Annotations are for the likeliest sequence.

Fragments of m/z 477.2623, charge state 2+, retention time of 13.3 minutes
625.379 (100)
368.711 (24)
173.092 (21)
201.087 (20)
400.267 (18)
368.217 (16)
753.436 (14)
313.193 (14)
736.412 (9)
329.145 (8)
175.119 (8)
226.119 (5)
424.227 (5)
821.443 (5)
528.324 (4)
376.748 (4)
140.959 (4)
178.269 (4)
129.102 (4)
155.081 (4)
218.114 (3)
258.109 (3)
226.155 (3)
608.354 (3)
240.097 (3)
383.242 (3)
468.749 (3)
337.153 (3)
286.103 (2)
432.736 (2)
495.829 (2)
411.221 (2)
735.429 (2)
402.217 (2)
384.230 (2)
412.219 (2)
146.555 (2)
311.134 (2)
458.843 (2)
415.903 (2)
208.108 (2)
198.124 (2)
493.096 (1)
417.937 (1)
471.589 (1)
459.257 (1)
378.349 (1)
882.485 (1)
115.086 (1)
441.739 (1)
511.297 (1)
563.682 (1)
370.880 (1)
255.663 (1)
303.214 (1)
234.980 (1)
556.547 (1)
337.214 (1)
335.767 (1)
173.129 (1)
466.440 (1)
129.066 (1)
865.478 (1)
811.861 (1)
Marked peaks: 625.379 = y_5, 368.711 = y_6-NH3++, 173.092 = a_2, 201.087 = b_2, 400.267 = y_3, 753.436 = y_6, 313.193 = y_5++, 736.412 = y_6-NH3, 329.145 = b_3, 175.119 = y_1, 226.119 = int QP, 528.324 = y_4, 258.109 = int EQ, 226.155 = int PK, 608.354 = y_5-NH3, 240.097 = int EQ-H2O, 383.242 = y_3-NH3, 468.749 = precursor-NH3++, 432.736 = y_7-H2O++, 311.134 = b_3-H2O, 198.124 = int QP-CO, 882.485 = y_7, 441.739 = y_7++, 511.297 = y_4-NH3, 303.214 = y_2
Top candidate: AEQPQPKR, probability 0.99
Modified residues: none; Formula: C40H68N14O13; Theoretical neutral mass: 952.5090 Da; Bond coverage: 7 of 7; Protein match: CDC42 small effector protein 2 (CDC42SE2, Q9NRR3); Protein positions: 13-20; Protein's organism: Homo sapiens; Observed mass: 952.510 Da

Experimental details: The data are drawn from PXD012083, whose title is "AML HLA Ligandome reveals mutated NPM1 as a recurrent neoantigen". Organism of origin: Homo sapiens. The experiment did not involve protease digestion of the sample. Fragmentation used: HCD.